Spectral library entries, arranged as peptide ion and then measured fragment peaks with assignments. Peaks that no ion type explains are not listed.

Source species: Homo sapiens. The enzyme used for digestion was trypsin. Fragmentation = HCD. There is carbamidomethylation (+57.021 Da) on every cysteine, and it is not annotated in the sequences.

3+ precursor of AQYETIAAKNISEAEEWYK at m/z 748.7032
129.102	310	y(1)-H2O+
136.076	832	immonium Y
147.113	221	y(1)+
159.092	281	immonium W
183.076	473	b(2)-NH3+
200.103	999	b(2)+
215.139	123	internal-TI
293.113	149	internal-YE
310.175	177	y(2)+
394.161	110	internal-YET
496.254	103	y(3)+
734.358	122	y(12)++
754.339	106	y(5)+
769.868	138	y(13)++
825.366	163	y(6)+
826.409	131	y(14)++
876.950	268	y(15)++
941.471	197	y(16)++
954.418	132	y(7)+
1014.479	139	y(17)-NH3++
1022.994	600	y(17)++
1041.454	526	y(8)+
1154.533	106	y(9)+
1268.578	299	y(10)+
Assignment confidence: firm

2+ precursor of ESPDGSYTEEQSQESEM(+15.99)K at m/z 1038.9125
102.056	34	a(1)+
129.103	128	y(1)-H2O+
136.075	45	immonium Y
147.113	58	y(1)+
199.071	56	b(2)-H2O+
213.086	46	internal-PD
217.081	53	b(2)+
270.108	111	internal-PDG
294.147	161	y(2)+
468.170	38	b(5)-H2O+
510.221	150	y(4)+
639.260	57	y(5)+
854.362	105	y(7)+
898.878	410	y(16)-CH4SO++
921.866	194	y(16)-H2O++
922.353	147	y(16)-NH3++
930.876	999	y(16)++
974.386	57	y(17)++
1111.453	56	y(9)+
1341.532	120	y(11)+
Assignment confidence: firm

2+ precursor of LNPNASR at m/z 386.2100
175.119	190	y(1)+
200.140	46	a(2)+
211.108	140	b(2)-NH3+
212.104	43	internal-NP
228.134	192	b(2)+
264.133	42	y(5)-NH3++
272.645	340	y(5)++
333.189	40	y(3)+
447.231	114	y(4)+
544.285	999	y(5)+
658.324	37	y(6)+
Assignment confidence: firm